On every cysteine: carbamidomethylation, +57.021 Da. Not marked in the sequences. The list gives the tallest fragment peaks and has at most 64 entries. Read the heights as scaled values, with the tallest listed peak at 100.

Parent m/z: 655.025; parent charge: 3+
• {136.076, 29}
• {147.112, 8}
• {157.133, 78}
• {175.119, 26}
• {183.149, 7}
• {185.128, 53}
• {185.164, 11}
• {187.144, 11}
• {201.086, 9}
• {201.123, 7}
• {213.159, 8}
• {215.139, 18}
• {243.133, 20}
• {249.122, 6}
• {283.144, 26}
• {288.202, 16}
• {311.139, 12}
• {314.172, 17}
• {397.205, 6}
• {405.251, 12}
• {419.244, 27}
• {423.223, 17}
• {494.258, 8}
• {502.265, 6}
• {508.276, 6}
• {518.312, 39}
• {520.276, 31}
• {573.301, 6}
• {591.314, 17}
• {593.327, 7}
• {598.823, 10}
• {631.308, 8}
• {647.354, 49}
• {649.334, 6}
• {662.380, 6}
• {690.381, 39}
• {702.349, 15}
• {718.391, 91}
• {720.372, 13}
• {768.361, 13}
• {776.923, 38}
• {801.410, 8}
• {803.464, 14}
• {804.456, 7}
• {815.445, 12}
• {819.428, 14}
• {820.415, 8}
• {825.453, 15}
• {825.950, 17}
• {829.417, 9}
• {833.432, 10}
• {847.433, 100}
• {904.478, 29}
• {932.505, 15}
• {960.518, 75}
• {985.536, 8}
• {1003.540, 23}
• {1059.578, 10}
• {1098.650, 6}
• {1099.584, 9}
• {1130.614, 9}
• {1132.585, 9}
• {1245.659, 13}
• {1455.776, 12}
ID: AIEPPPIDAVIEAEVMLR
Match probability: 0.99
Chemical formula: C88H147N21O27S | Calculated monoisotopic mass: 1962.0496 Da | Share of listed intensity explained: 74% | Bonds covered: 14 of 17 | Stretches of unproven order: A1-I2, P6-D8
What each peak is: a2 (157.133); y1 (175.119); b2 (185.128); int. VI-CO (185.164); int. EA (201.086); int. VI (213.159); int. IE-CO (215.139); int. IE (243.133); y2 (288.202); b3 (314.172); int. PIDA (397.205); int. PPPI (405.251); y3 (419.244); int. PPID (423.223); int. PPIDA (494.258); b5 (508.276); y4 (518.312); int. PPPID (520.276); int. PPPIDA (591.314); int. PPIDAV (593.327); y5 (647.354); y6 (718.391); y14 2+ (776.923); y15 2+ (825.453); y15 2+ isotope (825.950); y7-H2O (829.417); b8 (833.432); y7 (847.433); b9 (904.478); y8 (960.518); b10-H2O (985.536); b10 (1003.540); y9 (1059.578); y10 (1130.614); b12 (1245.659); y13 (1455.776)

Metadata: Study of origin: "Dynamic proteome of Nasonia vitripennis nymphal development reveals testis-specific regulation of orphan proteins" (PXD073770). The biological material was derived from Nasonia vitripennis. The sample was digested using trypsin. The instrument was Q Exactive HF.